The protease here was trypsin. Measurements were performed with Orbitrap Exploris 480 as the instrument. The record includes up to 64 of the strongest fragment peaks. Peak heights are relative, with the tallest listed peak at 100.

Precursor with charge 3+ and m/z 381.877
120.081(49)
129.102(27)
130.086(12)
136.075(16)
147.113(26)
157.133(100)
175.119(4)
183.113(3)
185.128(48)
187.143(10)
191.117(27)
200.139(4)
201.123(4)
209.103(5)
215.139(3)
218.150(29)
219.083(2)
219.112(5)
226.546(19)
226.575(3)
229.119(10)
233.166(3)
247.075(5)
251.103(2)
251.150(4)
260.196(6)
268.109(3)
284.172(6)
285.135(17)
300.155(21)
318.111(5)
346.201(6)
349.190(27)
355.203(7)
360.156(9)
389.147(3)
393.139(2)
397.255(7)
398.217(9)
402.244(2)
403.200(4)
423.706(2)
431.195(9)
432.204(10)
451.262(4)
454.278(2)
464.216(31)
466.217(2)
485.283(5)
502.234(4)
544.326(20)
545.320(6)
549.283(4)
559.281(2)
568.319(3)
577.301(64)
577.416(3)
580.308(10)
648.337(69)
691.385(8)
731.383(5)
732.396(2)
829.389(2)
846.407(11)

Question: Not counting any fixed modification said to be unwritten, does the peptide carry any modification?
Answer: No reportable modification.

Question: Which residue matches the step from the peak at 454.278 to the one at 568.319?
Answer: The separation is 114.041, consistent with asparagine (N) at residue mass 114.043.

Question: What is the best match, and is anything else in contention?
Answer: LALDYNVAHK [high, 99%]

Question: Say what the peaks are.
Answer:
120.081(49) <?>
129.102(27) <y1-H2O>
130.086(12) <y1-NH3>
136.075(16) <imm(Y)>
147.113(26) <y1>
157.133(100) <a2>
175.119(4) <?>
183.113(3) <?>
185.128(48) <b2>
187.143(10) <?>
191.117(27) <?>
200.139(4) <?>
201.123(4) <?>
209.103(5) <?>
215.139(3) <?>
218.150(29) <?>
219.083(2) <?>
219.112(5) <?>
226.546(19) <?>
226.575(3) <?>
229.119(10) <?>
233.166(3) <?>
247.075(5) <?>
251.103(2) <?>
251.150(4) <?>
260.196(6) <?>
268.109(3) <?>
284.172(6) <y2>
285.135(17) <?>
300.155(21) <int(ALD)>
318.111(5) <?>
346.201(6) <?>
349.190(27) <?>
355.203(7) <?>
360.156(9) <?>
389.147(3) <?>
393.139(2) <int(DYN)>
397.255(7) <?>
398.217(9) <?>
402.244(2) <?>
403.200(4) <?>
423.706(2) <y7 2+>
431.195(9) <?>
432.204(10) <?>
451.262(4) <?>
454.278(2) <y4>
464.216(31) <?>
466.217(2) <?>
485.283(5) <?>
502.234(4) <?>
544.326(20) <?>
545.320(6) <?>
549.283(4) <?>
559.281(2) <?>
568.319(3) <y5>
577.301(64) <?>
577.416(3) <?>
580.308(10) <?>
648.337(69) <?>
691.385(8) <?>
731.383(5) <y6>
732.396(2) <?>
829.389(2) <y7-NH3>
846.407(11) <y7>

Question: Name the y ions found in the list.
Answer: y1, y2, y4, y5, y6 and y7.

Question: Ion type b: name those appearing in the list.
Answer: b2.

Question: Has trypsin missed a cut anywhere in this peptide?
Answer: No missed cleavages.